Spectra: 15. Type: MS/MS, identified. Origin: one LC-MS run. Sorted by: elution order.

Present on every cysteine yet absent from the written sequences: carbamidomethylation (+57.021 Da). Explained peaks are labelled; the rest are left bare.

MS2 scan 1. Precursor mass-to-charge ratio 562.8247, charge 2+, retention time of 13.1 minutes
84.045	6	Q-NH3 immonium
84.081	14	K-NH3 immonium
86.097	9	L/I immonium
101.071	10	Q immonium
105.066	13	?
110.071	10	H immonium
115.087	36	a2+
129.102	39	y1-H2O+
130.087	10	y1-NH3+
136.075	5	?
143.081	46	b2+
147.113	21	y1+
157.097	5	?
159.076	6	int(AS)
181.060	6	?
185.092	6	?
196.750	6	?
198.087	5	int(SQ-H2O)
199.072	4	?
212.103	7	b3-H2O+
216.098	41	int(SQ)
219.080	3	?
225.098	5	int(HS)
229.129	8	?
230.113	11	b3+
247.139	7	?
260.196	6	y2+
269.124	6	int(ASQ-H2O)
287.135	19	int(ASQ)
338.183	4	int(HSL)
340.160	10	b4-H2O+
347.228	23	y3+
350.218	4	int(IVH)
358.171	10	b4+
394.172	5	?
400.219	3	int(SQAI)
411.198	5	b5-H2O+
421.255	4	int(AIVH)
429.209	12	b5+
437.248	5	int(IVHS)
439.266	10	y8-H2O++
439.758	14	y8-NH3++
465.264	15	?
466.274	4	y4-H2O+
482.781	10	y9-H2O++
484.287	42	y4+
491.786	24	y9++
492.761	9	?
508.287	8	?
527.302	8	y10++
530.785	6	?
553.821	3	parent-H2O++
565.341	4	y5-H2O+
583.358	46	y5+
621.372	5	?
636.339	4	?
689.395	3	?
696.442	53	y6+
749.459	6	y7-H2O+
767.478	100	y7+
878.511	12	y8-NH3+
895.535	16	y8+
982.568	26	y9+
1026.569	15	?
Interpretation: AASQAIVHSLK, firm
Observed mass: 1123.635 Da

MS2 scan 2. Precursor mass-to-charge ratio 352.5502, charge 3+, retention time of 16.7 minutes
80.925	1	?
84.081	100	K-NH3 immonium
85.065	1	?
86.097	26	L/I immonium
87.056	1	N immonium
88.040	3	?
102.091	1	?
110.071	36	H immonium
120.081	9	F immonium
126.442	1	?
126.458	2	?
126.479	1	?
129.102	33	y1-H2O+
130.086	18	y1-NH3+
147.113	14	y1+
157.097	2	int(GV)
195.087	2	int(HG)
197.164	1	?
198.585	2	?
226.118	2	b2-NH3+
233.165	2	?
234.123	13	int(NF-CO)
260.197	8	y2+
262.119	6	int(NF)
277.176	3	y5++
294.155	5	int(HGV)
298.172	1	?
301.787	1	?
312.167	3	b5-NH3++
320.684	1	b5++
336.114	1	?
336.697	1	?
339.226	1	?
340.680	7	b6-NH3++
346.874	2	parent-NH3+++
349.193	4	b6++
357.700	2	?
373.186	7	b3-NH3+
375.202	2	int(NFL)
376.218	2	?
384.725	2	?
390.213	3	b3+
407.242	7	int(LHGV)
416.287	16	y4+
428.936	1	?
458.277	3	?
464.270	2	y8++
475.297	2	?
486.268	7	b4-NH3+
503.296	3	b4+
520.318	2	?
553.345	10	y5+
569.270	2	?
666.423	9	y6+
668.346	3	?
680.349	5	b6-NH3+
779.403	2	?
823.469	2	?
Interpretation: KNFLHGVLK, firm
Observed mass: 1054.629 Da

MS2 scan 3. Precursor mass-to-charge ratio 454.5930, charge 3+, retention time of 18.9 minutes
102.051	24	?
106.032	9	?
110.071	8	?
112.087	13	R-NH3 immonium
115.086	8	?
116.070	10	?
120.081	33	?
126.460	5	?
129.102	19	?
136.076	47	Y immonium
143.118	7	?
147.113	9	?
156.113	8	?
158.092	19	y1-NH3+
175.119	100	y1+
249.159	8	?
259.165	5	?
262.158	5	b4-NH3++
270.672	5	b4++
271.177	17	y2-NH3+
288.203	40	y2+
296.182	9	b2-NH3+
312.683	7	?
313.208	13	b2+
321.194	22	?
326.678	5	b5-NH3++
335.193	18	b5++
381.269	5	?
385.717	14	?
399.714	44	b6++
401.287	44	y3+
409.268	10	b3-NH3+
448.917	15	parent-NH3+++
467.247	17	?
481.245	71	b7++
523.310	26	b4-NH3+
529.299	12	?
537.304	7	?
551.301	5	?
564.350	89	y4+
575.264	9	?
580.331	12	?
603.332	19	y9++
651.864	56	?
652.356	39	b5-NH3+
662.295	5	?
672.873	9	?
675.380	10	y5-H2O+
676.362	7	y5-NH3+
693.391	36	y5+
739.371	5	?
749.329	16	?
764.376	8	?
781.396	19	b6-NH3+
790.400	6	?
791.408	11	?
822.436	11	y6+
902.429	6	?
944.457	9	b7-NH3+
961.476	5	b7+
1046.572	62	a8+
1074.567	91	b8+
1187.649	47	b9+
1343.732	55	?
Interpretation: RRLNEEYILR, firm
Observed mass: 1360.757 Da

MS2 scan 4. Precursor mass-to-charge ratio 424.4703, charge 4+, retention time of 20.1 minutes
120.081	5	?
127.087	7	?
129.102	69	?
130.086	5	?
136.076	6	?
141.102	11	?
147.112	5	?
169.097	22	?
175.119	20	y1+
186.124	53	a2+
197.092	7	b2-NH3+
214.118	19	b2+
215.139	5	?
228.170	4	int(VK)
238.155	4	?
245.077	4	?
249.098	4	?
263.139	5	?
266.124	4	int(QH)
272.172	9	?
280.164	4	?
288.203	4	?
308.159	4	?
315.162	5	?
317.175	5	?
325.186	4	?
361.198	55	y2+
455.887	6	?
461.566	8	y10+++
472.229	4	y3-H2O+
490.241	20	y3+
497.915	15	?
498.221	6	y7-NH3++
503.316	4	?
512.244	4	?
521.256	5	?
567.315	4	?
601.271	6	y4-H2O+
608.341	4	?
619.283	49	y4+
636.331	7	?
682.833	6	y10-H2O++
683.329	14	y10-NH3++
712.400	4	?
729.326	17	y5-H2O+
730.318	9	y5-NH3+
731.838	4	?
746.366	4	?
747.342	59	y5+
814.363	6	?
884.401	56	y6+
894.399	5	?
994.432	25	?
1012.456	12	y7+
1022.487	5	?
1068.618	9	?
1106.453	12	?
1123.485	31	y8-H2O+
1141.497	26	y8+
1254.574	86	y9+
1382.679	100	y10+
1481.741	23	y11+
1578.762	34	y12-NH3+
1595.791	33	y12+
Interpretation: VNVKLEQHQEEWR, firm
Observed mass: 1693.852 Da

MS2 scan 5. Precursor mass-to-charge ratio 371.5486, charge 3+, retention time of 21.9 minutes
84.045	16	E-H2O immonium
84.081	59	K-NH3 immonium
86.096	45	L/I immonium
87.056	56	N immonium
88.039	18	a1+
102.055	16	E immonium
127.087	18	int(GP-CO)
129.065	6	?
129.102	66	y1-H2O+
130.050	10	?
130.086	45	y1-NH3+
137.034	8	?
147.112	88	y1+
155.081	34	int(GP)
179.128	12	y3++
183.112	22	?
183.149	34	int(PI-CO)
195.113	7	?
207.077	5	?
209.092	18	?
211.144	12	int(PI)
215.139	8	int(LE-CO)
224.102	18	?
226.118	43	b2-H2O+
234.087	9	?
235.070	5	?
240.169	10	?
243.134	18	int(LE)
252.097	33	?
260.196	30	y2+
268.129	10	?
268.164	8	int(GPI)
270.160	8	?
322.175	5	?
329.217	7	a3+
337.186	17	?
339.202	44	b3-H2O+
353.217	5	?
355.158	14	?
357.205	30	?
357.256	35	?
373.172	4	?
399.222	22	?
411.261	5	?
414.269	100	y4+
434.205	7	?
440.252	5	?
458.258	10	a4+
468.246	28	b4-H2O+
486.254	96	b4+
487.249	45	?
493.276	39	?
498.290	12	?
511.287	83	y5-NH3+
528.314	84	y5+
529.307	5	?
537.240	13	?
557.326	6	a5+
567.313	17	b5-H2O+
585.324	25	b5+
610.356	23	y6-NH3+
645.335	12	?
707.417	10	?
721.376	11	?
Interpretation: DKLEVNGPIK, firm
Observed mass: 1111.624 Da

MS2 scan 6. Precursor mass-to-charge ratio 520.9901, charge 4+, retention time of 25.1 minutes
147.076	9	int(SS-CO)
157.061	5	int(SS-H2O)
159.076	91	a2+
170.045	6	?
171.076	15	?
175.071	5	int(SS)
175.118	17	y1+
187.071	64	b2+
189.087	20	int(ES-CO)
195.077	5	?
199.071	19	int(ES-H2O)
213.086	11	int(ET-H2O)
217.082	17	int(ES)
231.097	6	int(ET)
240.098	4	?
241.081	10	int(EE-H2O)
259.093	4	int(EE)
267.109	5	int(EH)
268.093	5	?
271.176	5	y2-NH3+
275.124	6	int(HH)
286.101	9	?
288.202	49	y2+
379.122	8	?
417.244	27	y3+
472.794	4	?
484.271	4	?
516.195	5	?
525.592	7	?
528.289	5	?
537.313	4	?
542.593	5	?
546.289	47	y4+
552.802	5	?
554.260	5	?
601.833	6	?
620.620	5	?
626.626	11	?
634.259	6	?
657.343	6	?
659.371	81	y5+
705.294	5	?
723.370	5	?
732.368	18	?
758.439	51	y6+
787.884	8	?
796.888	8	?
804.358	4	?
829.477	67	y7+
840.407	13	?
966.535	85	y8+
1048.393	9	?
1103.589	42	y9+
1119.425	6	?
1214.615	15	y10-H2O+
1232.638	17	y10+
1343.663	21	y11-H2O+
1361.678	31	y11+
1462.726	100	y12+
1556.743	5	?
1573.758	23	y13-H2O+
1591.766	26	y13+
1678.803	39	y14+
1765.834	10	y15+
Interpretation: GEESSETEEHHAVLEELR, firm
Observed mass: 2079.931 Da

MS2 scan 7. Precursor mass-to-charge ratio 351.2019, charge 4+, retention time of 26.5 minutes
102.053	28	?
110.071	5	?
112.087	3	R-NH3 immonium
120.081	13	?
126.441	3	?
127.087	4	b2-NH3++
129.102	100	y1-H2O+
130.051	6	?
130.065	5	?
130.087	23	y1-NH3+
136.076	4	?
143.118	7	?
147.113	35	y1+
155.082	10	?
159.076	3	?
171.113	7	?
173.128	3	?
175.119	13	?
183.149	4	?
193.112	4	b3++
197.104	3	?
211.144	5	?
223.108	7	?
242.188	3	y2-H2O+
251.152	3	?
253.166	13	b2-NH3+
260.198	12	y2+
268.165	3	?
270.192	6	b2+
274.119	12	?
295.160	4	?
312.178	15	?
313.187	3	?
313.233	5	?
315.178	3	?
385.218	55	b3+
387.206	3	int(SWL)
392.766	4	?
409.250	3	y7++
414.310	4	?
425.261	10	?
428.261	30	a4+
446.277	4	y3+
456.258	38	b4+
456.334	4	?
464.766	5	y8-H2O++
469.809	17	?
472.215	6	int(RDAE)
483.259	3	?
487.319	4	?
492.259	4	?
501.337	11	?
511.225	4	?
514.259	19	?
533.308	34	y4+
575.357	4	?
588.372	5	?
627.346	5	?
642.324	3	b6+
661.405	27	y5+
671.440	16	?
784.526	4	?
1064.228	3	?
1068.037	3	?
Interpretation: LRDAEGVKSWLK, firm
Observed mass: 1400.778 Da

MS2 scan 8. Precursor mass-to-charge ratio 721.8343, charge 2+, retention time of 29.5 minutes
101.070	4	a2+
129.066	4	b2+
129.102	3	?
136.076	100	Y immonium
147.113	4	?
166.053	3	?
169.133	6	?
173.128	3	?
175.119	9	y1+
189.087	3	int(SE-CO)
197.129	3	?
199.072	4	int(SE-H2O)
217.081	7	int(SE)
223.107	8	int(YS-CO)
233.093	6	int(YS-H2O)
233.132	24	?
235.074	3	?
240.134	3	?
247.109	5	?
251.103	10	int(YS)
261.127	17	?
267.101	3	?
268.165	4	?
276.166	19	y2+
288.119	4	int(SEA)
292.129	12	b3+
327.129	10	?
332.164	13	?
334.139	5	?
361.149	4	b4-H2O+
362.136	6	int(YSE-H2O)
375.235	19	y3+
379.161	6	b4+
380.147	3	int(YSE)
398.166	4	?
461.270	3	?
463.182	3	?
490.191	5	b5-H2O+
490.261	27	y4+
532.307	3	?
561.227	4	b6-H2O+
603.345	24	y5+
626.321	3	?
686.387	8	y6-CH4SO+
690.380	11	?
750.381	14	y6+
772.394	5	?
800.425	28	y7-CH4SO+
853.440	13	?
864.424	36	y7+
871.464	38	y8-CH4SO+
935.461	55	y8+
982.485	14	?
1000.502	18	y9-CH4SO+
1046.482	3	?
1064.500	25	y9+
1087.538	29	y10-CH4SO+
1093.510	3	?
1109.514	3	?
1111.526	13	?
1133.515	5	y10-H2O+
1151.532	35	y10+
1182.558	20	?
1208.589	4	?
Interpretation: GAYSEANM[+15.9949]IDVTR, firm
Observed mass: 1441.654 Da
Probably co-isolated: M[+15.9949]LAEEYGTASNIK/2 at m/z 721.84, with y1+ 147.113, b2+ 261.127, b3+ 332.164, y4+ 461.270, y5+ 532.307, y7+ 690.380, y8+ 853.440, y9+ 982.485, y10+ 1111.526, y11+ 1182.558

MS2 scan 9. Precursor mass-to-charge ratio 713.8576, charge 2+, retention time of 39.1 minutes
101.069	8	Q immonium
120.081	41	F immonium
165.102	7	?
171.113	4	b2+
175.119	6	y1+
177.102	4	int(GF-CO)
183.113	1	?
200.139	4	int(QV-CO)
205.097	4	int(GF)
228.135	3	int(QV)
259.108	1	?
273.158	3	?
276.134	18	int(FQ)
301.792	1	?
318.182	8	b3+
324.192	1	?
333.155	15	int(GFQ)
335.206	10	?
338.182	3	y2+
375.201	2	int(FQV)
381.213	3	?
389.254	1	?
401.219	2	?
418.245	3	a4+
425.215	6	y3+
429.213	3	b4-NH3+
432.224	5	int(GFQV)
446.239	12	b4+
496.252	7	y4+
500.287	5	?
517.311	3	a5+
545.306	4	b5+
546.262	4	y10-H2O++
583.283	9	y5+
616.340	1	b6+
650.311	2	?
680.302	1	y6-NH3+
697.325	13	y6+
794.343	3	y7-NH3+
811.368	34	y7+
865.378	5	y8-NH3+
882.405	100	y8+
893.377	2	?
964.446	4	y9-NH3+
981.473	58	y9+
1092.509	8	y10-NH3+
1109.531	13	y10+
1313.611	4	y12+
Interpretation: LGFQVANNSASYR, firm
Observed mass: 1425.701 Da

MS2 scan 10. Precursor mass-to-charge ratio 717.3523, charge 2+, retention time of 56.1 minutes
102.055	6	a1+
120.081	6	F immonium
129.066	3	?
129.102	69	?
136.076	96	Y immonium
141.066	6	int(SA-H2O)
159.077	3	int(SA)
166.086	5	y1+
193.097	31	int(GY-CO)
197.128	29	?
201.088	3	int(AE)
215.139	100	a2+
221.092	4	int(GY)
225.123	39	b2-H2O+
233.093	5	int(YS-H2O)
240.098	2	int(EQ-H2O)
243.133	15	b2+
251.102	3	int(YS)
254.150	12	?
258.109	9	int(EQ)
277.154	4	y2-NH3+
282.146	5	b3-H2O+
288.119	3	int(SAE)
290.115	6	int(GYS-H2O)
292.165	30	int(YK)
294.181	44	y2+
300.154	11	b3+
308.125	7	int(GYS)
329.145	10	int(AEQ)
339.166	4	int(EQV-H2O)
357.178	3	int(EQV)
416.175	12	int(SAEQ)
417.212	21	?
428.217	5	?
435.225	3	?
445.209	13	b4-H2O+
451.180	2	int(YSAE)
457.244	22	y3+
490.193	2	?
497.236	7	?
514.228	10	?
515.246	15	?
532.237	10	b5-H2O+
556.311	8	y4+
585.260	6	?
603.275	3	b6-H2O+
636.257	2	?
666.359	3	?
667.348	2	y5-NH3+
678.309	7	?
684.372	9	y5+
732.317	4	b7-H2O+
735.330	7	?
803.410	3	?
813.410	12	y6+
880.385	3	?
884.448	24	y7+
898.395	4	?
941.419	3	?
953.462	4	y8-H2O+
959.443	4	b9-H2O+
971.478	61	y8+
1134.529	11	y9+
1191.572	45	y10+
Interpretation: ELGYSAEQVYKF, firm
Observed mass: 1432.690 Da

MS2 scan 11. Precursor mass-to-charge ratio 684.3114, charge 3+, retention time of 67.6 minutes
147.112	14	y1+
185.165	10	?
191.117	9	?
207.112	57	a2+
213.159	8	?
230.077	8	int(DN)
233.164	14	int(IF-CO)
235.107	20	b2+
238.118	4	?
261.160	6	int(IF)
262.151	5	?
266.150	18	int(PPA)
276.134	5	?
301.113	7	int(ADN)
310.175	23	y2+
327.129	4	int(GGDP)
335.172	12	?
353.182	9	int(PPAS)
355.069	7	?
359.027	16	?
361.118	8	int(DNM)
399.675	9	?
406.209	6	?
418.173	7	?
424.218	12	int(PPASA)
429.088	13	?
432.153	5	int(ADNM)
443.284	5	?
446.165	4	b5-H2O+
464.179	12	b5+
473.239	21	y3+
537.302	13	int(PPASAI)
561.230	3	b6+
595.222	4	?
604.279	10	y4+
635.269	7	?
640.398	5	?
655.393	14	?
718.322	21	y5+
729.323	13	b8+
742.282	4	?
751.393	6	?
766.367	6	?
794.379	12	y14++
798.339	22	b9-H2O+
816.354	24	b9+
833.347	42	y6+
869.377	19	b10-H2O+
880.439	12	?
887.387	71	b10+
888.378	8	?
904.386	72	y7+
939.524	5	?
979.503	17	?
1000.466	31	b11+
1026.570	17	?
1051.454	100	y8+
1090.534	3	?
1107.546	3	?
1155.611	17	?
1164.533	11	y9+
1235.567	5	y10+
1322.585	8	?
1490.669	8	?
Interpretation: AYGGDPPASAIFADNMYYK, firm
Observed mass: 2049.912 Da

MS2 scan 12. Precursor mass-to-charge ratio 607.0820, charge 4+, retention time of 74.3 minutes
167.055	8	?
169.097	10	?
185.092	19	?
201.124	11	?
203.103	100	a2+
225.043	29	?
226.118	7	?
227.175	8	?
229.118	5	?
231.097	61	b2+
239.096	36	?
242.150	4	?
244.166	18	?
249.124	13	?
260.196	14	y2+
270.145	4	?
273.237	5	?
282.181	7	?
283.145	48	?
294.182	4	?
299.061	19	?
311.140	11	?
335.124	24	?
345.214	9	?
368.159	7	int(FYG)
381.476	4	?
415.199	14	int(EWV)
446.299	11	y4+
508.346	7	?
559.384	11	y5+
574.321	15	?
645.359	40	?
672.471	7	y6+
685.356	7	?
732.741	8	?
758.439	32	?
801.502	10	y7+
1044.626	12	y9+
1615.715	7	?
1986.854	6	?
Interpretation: TEFYGIQKEWVDKEIISVIK, good
Observed mass: 2424.299 Da
Probably co-isolated: LDSSIPAYTLIATQTPK/3 at m/z 607.00, with b2+ 229.118, y2+ 244.166, y3+ 345.214, y5+ 574.321, y6+ 645.359, y7+ 758.439

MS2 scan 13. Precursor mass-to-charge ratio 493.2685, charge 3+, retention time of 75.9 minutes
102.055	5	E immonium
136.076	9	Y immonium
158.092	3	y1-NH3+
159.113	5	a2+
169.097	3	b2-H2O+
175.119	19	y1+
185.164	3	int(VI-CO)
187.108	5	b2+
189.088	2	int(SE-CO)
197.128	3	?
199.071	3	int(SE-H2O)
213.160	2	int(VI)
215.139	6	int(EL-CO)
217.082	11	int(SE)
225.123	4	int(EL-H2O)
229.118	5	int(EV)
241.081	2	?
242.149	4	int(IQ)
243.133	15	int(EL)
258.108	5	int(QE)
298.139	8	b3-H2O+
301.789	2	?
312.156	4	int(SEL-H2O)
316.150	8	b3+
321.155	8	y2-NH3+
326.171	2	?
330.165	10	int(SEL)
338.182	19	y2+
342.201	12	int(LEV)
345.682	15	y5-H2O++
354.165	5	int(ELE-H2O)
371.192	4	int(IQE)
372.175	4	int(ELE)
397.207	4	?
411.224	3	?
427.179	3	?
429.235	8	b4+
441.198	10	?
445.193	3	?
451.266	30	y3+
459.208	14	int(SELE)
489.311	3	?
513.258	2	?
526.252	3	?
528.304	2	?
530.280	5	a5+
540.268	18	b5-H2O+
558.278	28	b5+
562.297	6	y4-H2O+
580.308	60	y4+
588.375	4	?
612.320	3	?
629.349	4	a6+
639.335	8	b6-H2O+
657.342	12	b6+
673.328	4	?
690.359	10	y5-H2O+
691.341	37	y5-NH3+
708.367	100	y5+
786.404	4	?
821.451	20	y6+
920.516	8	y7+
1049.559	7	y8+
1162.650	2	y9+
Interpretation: VSELEVIQELYR, firm
Observed mass: 1476.784 Da

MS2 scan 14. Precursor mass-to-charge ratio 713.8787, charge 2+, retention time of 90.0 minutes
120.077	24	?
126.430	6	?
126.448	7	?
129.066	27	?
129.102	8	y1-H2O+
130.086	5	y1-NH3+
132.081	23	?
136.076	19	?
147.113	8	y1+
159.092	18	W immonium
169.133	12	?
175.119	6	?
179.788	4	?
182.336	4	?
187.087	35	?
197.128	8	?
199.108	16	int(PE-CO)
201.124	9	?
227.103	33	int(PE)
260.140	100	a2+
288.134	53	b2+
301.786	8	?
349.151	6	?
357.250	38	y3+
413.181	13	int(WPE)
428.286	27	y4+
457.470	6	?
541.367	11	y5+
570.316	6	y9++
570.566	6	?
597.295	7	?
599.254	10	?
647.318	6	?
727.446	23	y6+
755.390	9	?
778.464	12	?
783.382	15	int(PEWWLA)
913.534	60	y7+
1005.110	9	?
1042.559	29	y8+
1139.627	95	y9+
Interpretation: TWPEWWLAPIK, firm
Observed mass: 1425.743 Da

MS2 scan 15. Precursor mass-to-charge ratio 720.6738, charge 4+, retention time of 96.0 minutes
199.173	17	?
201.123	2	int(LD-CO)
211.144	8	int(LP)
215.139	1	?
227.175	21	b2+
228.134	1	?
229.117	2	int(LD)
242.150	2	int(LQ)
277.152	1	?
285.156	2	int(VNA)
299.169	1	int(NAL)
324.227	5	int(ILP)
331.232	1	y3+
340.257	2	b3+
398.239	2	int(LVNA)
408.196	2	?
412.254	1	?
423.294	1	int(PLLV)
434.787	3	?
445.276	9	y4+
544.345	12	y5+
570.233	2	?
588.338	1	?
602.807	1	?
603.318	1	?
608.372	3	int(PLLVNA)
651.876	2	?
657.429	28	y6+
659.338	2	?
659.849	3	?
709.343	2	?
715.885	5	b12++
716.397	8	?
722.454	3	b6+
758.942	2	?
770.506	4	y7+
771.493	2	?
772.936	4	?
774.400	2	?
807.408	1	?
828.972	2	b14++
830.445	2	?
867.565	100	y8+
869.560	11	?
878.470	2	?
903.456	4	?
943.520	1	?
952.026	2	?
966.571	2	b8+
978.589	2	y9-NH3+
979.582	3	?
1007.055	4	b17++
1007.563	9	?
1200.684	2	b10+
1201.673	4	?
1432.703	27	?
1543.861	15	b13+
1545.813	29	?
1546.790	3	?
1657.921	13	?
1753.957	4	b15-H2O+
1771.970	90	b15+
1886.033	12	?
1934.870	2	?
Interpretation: LILPERFPPHTELLDLQPLLVNALK, firm
Observed mass: 2878.666 Da

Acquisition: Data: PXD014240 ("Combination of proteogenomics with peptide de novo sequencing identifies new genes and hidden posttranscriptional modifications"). The sample was sourced from Sordaria macrospora. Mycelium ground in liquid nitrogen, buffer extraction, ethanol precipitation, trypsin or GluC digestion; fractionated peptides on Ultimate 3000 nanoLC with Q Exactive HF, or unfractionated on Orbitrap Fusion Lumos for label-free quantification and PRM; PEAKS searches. Conditions of this sample: strain: R19027 (wild type); genotype: wild type; genome: PRJNA391581; material: mycelium; time: 7 days; medium: BMM liquid medium; method: trypsin digestion, pH 8. Proteins were digested with trypsin.